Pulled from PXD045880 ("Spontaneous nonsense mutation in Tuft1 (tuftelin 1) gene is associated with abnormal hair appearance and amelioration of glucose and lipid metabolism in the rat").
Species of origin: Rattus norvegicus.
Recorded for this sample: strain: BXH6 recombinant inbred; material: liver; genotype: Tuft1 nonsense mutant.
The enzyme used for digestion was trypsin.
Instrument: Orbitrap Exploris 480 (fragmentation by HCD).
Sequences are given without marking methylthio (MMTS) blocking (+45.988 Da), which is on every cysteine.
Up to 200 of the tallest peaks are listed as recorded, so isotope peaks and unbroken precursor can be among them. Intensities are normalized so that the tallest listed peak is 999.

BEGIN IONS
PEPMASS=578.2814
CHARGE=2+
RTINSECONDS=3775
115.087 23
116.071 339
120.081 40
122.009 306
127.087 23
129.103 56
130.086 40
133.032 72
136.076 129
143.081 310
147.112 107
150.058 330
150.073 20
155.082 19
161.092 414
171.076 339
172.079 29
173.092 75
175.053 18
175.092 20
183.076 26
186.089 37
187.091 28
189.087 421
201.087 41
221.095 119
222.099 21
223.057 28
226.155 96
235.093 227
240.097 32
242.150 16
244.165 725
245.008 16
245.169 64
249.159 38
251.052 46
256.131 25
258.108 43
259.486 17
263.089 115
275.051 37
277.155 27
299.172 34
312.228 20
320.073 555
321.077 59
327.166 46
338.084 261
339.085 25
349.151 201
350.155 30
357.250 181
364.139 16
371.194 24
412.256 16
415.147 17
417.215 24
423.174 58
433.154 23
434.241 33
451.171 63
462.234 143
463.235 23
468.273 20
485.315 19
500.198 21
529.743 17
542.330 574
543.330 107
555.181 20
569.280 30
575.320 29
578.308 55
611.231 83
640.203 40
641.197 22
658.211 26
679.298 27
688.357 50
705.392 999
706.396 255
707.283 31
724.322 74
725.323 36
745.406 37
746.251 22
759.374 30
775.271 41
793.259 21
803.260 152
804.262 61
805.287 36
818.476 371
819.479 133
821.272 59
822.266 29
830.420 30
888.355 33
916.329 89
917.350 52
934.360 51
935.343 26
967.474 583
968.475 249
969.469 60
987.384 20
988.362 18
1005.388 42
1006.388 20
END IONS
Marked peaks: 147.112 is y1, 244.165 is y2, 357.250 is y3, 542.330 is y5, 705.392 is y6, 818.476 is y7, 967.474 is y8, 189.087 is b2, 338.084 is b3, 451.171 is b4, 129.103 is y1-H2O, 130.086 is y1-NH3, 226.155 is y2-H2O, 171.076 is b2-H2O, 320.073 is b3-H2O, 433.154 is b4-H2O, 161.092 is a2, 423.174 is a4, 569.280 is p-H2O(2+), 186.089 is int(GQ), 223.057 is int(TC-CO), 235.093 is int(CL-CO), 242.150 is int(QL), 249.159 is int(LY-CO), 251.052 is int(TC), 263.089 is int(CL), 277.155 is int(LY), 299.172 is int(GQL), 349.151 is int(YGQ), 364.139 is int(TCL), 462.234 is int(LYGQ), 136.076 is Imm-Y, 172.079 is b2-H2O isotope, 245.169 is y2 isotope, 321.077 is b3-H2O isotope, 339.085 is b3 isotope, 350.155 is int(YGQ) isotope, 463.235 is int(LYGQ) isotope, 543.330 is y5 isotope, 706.396 is y6 isotope, 819.479 is y7 isotope, 968.475 is y8 isotope
First choice: STCLYGQLPK 0.99
Molecular formula: C50H82N12O15S2
Theoretical neutral mass: 1154.5464 Da
Error: +1.6 ppm
Share of listed intensity explained: 68%
Bonds covered: 7 of 9
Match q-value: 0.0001
Residues the ladder does not order: S1-T2, G6-Q7